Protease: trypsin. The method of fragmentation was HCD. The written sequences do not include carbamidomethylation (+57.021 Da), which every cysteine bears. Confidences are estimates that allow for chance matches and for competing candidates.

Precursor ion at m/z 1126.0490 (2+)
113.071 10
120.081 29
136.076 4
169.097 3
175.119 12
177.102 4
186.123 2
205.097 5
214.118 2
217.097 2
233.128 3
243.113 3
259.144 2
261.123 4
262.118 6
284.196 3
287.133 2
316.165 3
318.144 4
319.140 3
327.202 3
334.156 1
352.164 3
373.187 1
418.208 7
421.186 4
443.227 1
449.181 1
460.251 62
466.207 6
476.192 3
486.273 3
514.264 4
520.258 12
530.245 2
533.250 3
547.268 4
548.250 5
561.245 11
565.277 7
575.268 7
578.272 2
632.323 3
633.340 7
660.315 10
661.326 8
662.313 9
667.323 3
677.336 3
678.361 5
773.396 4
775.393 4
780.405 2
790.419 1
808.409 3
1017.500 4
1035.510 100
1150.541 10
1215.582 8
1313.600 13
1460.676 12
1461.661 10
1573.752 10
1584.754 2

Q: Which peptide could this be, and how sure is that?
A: (+42.01)-AFGFNVLFYDPYLSDGVER
Match confidence: probable

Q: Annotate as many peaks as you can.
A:
y1: 175.12
y4: 460.25
y6: 662.31
y7: 775.39
y9: 1035.51
y10: 1150.54
y12: 1460.68
y13: 1573.75
b2: 261.12
b3: 318.14
y2-NH3: 287.13
y4-NH3: 443.23
y9-H2O: 1017.50
b2-H2O: 243.11
b5-H2O: 561.25
b6-H2O: 660.32
b7-H2O: 773.40
a2: 233.13
internal FG-CO: 177.10
internal NV-CO: 186.12
internal FG: 205.10
internal NV: 214.12
internal FN: 262.12
internal GFN: 319.14
internal NVL: 327.20
internal FGF: 352.16
internal GFNV: 418.21
internal FGFN: 466.21
imm. F: 120.08
imm. Y: 136.08

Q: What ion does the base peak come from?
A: m/z 1035.510 is y9: the last 9 residues (PYLSDGVER), charge 1+.

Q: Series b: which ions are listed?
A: b2 and b3.

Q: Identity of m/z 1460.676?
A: The peak at m/z 1460.676 belongs to y12, i.e. the last 12 residues (FYDPYLSDGVER), charge 1+.